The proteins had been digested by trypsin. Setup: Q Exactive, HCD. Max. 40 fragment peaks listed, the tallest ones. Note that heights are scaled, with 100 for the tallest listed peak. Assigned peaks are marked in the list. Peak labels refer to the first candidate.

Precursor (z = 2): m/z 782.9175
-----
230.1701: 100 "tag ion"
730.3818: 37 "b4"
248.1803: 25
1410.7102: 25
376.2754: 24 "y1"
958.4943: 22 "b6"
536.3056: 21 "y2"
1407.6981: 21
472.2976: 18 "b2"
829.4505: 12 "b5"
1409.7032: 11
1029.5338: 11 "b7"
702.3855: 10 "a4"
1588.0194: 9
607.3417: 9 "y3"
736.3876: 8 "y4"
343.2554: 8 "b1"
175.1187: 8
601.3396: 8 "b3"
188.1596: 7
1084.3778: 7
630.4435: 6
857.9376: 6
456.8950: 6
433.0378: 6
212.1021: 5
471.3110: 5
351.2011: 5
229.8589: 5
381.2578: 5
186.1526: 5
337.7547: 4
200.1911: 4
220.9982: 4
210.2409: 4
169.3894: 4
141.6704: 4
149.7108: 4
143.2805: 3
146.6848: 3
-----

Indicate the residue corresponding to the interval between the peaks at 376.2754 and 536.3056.
The gap amounts to 160.0302; the matching residue is cysteine (C) with carbamidomethylation at residue mass 160.0306.

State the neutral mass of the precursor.
1563.820 Da, calculated as (m/z − 1.00728) × 2.

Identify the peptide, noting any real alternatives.
[+229.1629]-LEEEVEAC[+57.0215]K[+229.1629]
Match confidence: 0.99
Runners-up: none found

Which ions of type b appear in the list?
b1, b2, b3, b4, b5, b6 and b7.